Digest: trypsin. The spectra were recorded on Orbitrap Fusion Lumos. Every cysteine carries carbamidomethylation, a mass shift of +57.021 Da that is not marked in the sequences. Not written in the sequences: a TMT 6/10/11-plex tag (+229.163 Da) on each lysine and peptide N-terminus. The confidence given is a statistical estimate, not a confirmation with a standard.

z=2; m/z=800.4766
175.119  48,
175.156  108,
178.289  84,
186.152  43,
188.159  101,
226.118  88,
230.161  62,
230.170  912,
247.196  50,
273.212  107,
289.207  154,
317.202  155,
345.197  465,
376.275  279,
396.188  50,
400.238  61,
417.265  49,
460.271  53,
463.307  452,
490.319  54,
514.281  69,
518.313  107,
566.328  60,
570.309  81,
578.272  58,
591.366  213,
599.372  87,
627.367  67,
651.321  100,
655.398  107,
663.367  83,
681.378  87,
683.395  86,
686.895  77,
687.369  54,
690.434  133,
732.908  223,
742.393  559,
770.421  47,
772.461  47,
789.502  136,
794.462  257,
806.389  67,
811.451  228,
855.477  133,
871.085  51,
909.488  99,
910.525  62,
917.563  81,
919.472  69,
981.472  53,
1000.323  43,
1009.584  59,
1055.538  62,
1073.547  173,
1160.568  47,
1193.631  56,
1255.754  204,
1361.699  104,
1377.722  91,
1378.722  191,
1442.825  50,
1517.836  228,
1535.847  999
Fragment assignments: tag ion = 230.170 | b1 = 345.197 | y1 = 376.275 | b5 = 811.451 | y3 = 591.366 | y9 = 1255.754 | a1 = 317.202 | y5 = 789.502 | y4 = 690.434 | a4 = 655.398 | b4 = 683.395 | b3 = 570.309 | y6 = 917.563 | b6 = 910.525 | internal PQLQV = 566.328 | b7 = 1009.584 | y2 = 490.319
Ranked matches:
- DPQLQVVTNK: 0.99
Formula: C65[13C]8H124N16[15N]2O21 | Observed mass: 1598.939 Da | Order not shown by the fragments: P2-Q3